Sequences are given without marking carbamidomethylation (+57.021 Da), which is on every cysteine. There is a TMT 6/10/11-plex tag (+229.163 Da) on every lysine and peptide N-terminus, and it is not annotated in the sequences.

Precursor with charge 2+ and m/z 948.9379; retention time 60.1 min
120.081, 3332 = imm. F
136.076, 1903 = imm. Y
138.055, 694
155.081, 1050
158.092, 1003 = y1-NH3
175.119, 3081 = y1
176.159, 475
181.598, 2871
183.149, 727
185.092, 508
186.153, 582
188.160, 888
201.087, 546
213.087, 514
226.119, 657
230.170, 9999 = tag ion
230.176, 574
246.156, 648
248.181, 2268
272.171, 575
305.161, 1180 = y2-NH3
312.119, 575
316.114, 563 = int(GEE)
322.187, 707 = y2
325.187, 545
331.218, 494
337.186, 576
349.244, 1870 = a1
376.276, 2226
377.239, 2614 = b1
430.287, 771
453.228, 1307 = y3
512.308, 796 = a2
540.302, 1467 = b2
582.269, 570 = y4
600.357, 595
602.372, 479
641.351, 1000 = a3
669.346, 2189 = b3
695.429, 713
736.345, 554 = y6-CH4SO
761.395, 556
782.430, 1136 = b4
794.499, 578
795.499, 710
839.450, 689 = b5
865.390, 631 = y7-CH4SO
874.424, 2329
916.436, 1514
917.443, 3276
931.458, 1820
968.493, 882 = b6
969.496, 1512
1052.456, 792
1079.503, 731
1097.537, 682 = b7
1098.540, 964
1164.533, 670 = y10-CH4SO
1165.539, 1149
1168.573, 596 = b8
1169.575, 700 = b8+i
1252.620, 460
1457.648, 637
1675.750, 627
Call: FYELGEEAM[+15.9949]EMFR
Est. probability: 0.99
Modified residues: oxidation on M9
Chemical formula: C82[13C]4H126N17[15N]O26S2
Matched intensity: 51%
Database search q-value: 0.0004
Source protein: Potassium voltage-gated channel subfamily A member 2 (Kcna2, P63142)
Organism: Rattus norvegicus
Stretches of unproven order: none

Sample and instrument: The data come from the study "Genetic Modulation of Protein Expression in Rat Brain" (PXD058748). Biological source: Rattus norvegicus. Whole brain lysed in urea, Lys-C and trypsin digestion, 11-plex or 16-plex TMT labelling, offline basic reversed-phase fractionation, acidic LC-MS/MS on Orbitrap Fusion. Digestion was done with trypsin. Instrument: Orbitrap Fusion, HCD.